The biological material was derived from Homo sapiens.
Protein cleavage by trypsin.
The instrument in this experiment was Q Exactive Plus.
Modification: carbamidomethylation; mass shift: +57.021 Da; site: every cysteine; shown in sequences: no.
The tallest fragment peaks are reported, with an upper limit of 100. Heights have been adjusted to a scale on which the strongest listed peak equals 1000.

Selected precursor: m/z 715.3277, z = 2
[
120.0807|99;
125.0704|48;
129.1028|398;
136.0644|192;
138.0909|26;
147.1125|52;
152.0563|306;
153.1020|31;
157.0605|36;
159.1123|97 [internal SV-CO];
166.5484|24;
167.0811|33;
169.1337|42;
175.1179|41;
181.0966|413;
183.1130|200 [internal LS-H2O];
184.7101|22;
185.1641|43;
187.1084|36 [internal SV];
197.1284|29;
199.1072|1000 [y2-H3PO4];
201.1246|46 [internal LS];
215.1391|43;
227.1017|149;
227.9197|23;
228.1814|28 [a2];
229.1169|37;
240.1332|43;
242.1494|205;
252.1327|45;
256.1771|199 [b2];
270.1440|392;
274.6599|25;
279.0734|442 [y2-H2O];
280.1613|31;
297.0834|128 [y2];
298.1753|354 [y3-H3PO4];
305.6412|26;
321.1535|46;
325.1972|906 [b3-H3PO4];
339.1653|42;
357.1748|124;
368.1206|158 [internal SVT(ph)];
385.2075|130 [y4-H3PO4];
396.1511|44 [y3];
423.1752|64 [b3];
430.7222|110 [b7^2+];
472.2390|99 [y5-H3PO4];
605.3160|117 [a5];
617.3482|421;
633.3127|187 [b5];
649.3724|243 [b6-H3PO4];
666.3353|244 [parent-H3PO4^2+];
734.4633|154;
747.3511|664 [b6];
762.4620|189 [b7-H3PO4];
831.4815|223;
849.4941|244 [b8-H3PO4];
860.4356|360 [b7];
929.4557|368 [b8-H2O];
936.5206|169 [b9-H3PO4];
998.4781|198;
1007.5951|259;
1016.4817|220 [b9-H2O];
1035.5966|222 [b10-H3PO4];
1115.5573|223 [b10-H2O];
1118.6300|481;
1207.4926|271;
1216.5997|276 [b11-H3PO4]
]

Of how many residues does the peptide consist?
It contains 12 residues.

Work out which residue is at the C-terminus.
P, proline.

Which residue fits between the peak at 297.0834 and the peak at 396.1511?
That is a gap of 99.0677, so it matches valine (V) (residue mass 99.0684).

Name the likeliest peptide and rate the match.
1) RVS(ph)PLNLSSVT(ph)P - 0.99

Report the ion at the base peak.
mz=199.1072; ion=y2-H3PO4; description=the last 2 residues (TP), charge 1+ after loss of phosphoric acid

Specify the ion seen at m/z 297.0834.
At m/z 297.0834 the ion is y2, which denotes the last 2 residues (TP), charge 1+.